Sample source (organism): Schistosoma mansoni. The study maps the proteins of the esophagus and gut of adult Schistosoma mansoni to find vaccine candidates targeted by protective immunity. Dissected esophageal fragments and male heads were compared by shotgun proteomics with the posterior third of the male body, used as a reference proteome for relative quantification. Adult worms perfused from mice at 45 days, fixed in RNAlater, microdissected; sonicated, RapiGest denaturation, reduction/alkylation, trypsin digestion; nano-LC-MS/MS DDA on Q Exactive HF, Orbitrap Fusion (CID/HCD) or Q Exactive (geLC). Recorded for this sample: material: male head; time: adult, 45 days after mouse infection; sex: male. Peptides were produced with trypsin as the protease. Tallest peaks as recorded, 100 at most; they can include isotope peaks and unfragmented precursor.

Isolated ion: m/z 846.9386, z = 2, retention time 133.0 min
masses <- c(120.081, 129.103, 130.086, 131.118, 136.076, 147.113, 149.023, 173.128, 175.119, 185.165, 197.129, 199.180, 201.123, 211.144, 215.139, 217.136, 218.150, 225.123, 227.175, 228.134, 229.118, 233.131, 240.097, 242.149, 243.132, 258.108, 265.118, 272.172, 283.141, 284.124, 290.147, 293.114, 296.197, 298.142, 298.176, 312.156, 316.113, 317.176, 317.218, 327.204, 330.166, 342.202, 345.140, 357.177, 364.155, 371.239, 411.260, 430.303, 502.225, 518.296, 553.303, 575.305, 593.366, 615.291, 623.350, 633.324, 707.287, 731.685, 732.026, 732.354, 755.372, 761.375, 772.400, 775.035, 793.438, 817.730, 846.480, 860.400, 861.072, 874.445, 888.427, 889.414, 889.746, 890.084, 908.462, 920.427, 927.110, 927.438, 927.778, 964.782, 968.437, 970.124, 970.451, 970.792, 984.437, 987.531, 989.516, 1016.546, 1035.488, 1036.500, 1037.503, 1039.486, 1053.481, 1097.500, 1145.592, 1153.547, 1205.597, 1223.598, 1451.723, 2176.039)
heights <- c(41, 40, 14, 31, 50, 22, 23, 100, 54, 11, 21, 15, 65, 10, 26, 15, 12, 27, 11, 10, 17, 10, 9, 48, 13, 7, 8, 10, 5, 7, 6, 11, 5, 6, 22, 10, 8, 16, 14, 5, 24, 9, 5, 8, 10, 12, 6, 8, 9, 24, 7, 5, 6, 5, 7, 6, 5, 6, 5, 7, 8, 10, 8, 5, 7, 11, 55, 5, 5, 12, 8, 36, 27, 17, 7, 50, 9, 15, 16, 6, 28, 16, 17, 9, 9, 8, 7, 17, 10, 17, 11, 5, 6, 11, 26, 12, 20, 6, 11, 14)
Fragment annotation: y_1-H2O at 129.103, y_1-NH3 at 130.086, immonium Y at 136.076, y_1 at 147.113, y_2-NH3 at 201.123, y_2 at 218.150, b_2-NH3 at 225.123, b_2 at 242.149, int. EDA at 316.113, y_3 at 317.218, int. QLD at 357.177, y_4 at 430.303, y_5 at 593.366, y_7 at 793.438, y_8 at 908.462, y_11-H2O at 1205.597, y_11 at 1223.598, y_13 at 1451.723
What it could be:
1. LQLDSVEDAEYIVAK | 99%
Formula: C75H121N17O27 | Monoisotopic mass: 1691.8618 Da | Precursor mass error: +0.5 ppm | Cleavages seen: 9 of 14 | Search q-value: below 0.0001 | From protein: 26S proteasome regulatory subunit RPN3 (G4LV41) | Protein's organism: Schistosoma mansoni | Observed mass: 1691.863 Da | Residues the ladder does not order: L1-Q2, L3-D4, S5-E7, A9-E10